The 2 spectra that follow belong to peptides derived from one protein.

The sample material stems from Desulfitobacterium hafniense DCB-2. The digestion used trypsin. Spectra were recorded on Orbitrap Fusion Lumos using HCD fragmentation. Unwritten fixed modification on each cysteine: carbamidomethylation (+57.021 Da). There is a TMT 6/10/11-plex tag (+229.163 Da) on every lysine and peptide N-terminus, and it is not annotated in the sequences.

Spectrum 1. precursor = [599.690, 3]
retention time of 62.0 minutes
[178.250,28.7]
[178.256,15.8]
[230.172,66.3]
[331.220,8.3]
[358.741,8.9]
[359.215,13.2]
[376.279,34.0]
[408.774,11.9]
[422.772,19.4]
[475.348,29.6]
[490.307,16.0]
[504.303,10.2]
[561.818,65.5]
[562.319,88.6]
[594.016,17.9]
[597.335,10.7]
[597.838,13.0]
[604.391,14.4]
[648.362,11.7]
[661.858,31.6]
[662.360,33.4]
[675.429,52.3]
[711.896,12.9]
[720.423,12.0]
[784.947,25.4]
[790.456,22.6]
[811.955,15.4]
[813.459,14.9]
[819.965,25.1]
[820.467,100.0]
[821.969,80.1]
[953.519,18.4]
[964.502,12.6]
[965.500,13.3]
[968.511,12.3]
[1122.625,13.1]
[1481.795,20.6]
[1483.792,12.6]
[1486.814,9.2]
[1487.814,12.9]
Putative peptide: EKQYDAEVK
ID confidence: near certain, 99%
Peak identities: 230.17 (intact tag), 331.22 (a1), 358.74 (b2^2), 359.22 (b1), 376.28 (y1), 422.77 (b3^2), 475.35 (y2), 504.30 (b4^2), 561.82 (b5^2), 562.32 (b5^2 M+1), 594.02 (prec-17^3), 597.34 (b6^2), 597.84 (b6^2 M+1), 604.39 (y3), 661.86 (b7^2), 662.36 (b7^2 M+1), 675.43 (y4), 790.46 (y5), 953.52 (y6), 1122.63 (b5)

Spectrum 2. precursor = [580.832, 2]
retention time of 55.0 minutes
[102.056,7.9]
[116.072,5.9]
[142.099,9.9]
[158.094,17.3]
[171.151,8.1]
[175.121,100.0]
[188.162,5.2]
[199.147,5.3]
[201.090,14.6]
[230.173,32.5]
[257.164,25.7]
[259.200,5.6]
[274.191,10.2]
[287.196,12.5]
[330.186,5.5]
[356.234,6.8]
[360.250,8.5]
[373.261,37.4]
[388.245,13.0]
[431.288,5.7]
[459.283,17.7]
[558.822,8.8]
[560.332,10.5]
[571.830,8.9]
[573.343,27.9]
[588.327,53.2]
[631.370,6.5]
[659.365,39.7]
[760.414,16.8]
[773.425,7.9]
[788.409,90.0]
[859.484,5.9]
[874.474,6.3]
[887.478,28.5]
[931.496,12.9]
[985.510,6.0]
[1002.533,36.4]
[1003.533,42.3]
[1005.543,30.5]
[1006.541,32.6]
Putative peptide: GTAEAEVVR
ID confidence: near certain, 99%
Peak identities: 102.06 (immonium E), 158.09 (y1-17), 171.15 (internal VV-28), 175.12 (y1), 199.15 (internal VV), 201.09 (internal AE), 230.17 (intact tag), 257.16 (y2-17), 259.20 (a1), 274.19 (y2), 287.20 (b1), 356.23 (y3-17), 360.25 (a2), 373.26 (y3), 388.25 (b2), 431.29 (a3), 459.28 (b3), 560.33 (a4), 571.83 (prec-18^2), 573.34 (y5), 588.33 (b4), 631.37 (a5), 659.37 (b5), 760.41 (a6), 773.43 (y7), 788.41 (b6), 859.48 (a7), 874.47 (y8), 887.48 (b7)

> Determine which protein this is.
Band 7 protein (Dhaf_3314, B8G2I2).

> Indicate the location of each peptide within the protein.
EKQYDAEVK (310-318), GTAEAEVVR (376-384).

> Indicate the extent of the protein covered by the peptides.
Residues covered: 18; residues in the protein: 495; coverage: 4%.